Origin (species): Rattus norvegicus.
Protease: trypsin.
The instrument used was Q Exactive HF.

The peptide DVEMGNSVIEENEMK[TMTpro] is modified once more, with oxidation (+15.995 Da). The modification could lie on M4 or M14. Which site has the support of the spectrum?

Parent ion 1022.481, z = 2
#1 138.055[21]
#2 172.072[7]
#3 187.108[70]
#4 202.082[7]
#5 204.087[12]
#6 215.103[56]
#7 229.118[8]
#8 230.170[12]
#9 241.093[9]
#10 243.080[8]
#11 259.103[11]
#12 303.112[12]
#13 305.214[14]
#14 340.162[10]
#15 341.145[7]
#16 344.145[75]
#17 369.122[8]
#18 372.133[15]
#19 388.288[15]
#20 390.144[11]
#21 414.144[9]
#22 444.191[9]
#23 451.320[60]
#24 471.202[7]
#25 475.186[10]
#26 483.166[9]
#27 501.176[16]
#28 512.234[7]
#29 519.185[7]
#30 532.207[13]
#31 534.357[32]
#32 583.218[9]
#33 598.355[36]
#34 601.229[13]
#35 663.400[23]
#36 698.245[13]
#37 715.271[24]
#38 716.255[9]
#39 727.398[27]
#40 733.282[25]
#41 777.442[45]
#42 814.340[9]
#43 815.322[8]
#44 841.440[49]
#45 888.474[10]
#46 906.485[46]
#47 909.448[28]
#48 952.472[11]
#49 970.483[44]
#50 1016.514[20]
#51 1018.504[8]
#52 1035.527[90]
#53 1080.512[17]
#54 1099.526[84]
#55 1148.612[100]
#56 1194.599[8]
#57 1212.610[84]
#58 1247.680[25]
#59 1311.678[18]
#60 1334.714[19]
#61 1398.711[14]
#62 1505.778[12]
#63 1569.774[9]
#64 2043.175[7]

Fits M14, not M4: y4 at 841.440, y6 at 1099.526 and y7 at 1212.610. site: M14 | peptide: DVEMGNSVIEENEM[Oxidation]K[TMTpro].

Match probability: 99%
Fragment matches: {"internal-GN": 172.072, "a2": 187.108, "internal-NS": 202.082, "b2": 215.103, "internal-VE": 229.118, "internal-GNS-H2O": 241.093, "internal-GNS": 259.103, "internal-MGN": 303.112, "whole tag": 305.214, "b3": 344.145, "internal-MGNS": 390.144, "y1": 451.320, "b4": 475.186, "b5": 532.207, "y2-CH4SO": 534.357, "y2": 598.355, "y3-CH4SO": 663.400, "b7-H2O": 715.271, "b7-NH3": 716.255, "y3": 727.398, "b7": 733.282, "y4-CH4SO": 777.442, "b8-H2O": 814.340, "b8-NH3": 815.322, "y4": 841.440, "y5-CH4SO": 906.485, "y5-H2O": 952.472, "y5": 970.483, "y6-CH4SO": 1035.527, "y6": 1099.526, "y7-CH4SO": 1148.612, "y7-H2O": 1194.599, "y7": 1212.610, "y8-CH4SO": 1247.680, "y8": 1311.678, "y9-CH4SO": 1334.714, "y9": 1398.711, "y11-CH4SO": 1505.778, "y11": 1569.774}